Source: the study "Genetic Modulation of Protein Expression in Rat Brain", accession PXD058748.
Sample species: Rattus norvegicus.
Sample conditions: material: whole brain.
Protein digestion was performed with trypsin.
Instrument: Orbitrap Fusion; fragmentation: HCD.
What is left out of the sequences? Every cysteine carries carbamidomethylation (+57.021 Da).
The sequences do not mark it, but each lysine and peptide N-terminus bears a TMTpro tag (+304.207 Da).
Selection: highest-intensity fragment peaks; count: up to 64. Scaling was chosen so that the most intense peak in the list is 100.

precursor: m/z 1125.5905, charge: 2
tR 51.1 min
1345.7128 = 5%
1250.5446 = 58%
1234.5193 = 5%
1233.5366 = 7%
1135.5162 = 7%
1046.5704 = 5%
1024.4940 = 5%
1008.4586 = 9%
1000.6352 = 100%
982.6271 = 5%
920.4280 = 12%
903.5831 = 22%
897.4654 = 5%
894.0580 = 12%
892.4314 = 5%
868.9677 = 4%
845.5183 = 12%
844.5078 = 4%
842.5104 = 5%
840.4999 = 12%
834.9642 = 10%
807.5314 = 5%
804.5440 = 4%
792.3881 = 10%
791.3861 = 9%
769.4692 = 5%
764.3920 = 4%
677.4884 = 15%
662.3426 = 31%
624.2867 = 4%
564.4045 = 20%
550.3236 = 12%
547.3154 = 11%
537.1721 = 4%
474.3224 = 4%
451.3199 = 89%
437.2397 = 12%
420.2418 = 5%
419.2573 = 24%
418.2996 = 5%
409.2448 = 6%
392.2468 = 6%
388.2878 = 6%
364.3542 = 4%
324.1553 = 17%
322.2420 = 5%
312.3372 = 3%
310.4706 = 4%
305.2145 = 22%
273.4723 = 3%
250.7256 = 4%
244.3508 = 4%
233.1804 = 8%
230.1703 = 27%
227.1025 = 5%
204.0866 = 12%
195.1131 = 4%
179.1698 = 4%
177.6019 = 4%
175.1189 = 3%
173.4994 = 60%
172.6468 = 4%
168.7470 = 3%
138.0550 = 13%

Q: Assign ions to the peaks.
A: 195.1131 -> int PP | 227.1025 -> int PE | 305.2145 -> cleaved tag | 324.1553 -> int PPE | 419.2573 -> b1 | 437.2397 -> int PPEL | 451.3199 -> y1 | 547.3154 -> b2 | 550.3236 -> int PPELL | 564.4045 -> y2 | 662.3426 -> b3 | 677.4884 -> y3 | 791.3861 -> b4 | 892.4314 -> a5 | 903.5831 -> y5 | 920.4280 -> b5 | 982.6271 -> y6-H2O | 1000.6352 -> y6 | 1135.5162 -> b7 | 1250.5446 -> b8

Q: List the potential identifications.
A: NQDEESQDPPELLK
Estimated confidence: 0.99

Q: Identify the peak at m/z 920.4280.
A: m/z 920.4280 corresponds to b5, i.e. the first 5 residues (NQDEE), charge 1+.